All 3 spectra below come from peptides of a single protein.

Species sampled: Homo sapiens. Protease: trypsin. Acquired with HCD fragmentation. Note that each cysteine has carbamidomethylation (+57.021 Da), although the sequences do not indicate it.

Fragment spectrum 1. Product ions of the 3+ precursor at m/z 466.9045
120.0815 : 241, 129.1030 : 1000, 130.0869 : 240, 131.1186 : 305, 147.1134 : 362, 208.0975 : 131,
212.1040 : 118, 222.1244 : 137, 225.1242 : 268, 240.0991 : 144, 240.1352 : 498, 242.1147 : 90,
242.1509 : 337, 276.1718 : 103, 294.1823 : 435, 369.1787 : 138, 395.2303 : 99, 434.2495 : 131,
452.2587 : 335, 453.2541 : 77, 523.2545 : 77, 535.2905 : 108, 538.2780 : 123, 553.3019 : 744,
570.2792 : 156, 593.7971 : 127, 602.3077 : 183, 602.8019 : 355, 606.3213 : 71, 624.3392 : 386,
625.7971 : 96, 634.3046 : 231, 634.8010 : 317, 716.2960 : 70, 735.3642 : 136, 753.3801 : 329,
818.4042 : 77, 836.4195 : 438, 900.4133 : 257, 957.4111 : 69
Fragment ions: Imm-F at 120.0815 | y1-H2O at 129.1030 | y1-NH3 at 130.0869 | y1 at 147.1134 | b2-NH3 at 225.1242 | b2 at 242.1509 | y2-H2O at 276.1718 | y2 at 294.1823 | y3 at 395.2303 | y5-H2O at 535.2905 | y5 at 553.3019 | y10-H2O 2+ at 570.2792 | y6-H2O at 606.3213 | y6 at 624.3392 | y11-H2O 2+ at 634.3046 | y11-NH3 2+ at 634.8010 | y7-H2O at 735.3642 | y7 at 753.3801 | y8-CH4SO at 836.4195 | y8 at 900.4133
Leading candidate: IQEKM(ox)EATGTFK
Estimated probability: 0.99

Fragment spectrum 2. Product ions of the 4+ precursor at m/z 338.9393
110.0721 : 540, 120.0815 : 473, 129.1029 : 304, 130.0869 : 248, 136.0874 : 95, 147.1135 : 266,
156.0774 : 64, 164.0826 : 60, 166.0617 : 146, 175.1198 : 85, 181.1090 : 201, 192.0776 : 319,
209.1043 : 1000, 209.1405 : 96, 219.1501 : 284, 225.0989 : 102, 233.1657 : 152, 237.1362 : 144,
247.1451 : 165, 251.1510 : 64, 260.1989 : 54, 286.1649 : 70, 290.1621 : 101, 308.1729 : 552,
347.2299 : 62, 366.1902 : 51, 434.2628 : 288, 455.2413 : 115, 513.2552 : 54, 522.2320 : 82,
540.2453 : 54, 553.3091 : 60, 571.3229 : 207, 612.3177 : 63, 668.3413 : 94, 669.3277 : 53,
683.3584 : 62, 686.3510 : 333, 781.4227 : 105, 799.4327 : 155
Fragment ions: Imm-H at 110.0721 | Imm-F at 120.0815 | y1-H2O at 129.1029 | y1-NH3 at 130.0869 | y1 at 147.1135 | int. AH-CO at 181.1090 | int. AH at 209.1043 | int. HV-CO at 209.1405 | int. VF-CO at 219.1501 | int. HS at 225.0989 | int. HV at 237.1362 | int. VF at 247.1451 | y2 at 260.1989 | y5 2+ at 286.1649 | b3-H2O at 290.1621 | b3 at 308.1729 | y3 at 347.2299 | y4 at 434.2628 | int. AHVF at 455.2413 | y5-H2O at 553.3091 | y5 at 571.3229 | y6-H2O at 668.3413 | y6-NH3 at 669.3277 | y6 at 686.3510 | y7-H2O at 781.4227 | y7 at 799.4327
Leading candidate: VAHVFLN(deam)HSSLK
Estimated probability: 0.99

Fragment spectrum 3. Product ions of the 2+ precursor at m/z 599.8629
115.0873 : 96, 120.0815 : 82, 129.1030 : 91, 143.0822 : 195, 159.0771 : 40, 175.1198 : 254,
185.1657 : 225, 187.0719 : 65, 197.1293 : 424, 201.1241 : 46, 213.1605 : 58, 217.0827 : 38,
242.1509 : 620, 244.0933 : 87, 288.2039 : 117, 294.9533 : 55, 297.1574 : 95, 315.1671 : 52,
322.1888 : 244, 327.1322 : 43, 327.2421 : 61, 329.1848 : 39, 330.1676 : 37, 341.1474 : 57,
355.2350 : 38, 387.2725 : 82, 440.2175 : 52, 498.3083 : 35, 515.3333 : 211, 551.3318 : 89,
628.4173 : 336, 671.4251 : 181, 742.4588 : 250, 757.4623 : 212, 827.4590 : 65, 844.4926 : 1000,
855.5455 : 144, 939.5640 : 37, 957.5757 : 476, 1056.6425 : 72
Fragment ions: a2 at 115.0873 | b2 at 143.0822 | y1 at 175.1198 | int. VI-CO at 185.1657 | int. IS at 201.1241 | int. VI at 213.1605 | int. SQ(deam) at 217.0827 | b3 at 242.1509 | y2 at 288.2039 | a4 at 327.2421 | int. ISQ(deam) at 330.1676 | b4 at 355.2350 | y3 at 387.2725 | y4-NH3 at 498.3083 | y4 at 515.3333 | y5 at 628.4173 | y6 at 757.4623 | y7-NH3 at 827.4590 | y7 at 844.4926 | y8-H2O at 939.5640 | y8 at 957.5757 | y9 at 1056.6425
Leading candidate: AAVISQ(deam)LQVLR
Estimated probability: 0.99

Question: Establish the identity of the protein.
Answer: Long-chain fatty acid transport protein 6 (SLC27A6, Q9Y2P4).

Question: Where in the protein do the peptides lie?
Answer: VAHVFLNHSSLK (92-103), AAVISQLQVLR (233-243), IQEKMEATGTFK (560-571).

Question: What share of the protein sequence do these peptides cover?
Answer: The peptides cover 35 of the 619 residues, i.e. 6%.